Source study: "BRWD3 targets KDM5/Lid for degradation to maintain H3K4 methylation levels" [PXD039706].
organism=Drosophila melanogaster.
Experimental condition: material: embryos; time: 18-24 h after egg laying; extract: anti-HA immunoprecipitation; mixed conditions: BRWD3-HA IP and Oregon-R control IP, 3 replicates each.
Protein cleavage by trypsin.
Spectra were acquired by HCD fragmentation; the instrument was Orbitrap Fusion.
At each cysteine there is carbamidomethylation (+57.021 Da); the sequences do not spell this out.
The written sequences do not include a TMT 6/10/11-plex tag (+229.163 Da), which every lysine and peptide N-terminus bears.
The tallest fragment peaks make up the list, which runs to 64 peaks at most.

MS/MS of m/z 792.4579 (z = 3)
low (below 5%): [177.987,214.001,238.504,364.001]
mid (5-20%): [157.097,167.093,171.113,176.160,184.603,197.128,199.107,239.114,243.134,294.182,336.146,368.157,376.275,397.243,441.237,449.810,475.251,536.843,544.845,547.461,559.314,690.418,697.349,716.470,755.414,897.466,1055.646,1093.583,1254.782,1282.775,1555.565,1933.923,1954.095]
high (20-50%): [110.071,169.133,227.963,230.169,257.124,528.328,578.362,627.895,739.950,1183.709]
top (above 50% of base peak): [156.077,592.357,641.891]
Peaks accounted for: {"156.077": "y1 +H", "257.124": "y2 +T", "697.349": "y6", "897.466": "y8 +LS", "1093.583": "y10 +PV", "716.470": "b2 +EK", "1055.646": "b5 +PIE", "528.328": "b5²⁺", "1183.709": "b6 +Q", "592.357": "b6²⁺", "1282.775": "b7 +V", "641.891": "b7²⁺", "690.418": "b8²⁺ +P", "739.950": "b9²⁺ +V", "239.114": "y2-H2O", "368.157": "y3-H2O", "1254.782": "a7", "169.133": "internal VP-CO", "171.113": "internal PT-CO", "197.128": "internal VP", "199.107": "internal PT", "243.134": "internal IE", "397.243": "internal PVLS", "441.237": "internal PTIE", "110.071": "imm H", "230.169": "intact tag"}
Proposed peptide: EKPIEQVPVLSPTIETH
Confidence: 99%
Elemental formula: C102[13C]8H181N23[15N]2O32 | Bond coverage: 9 of 16 | Source protein: Serine protease ndl (ndl, P98159) | Species: Drosophila melanogaster | Termini: one end was not made by the enzyme | Order not shown by the fragments: E1-K2, P3-E5, L10-S11, P12-E15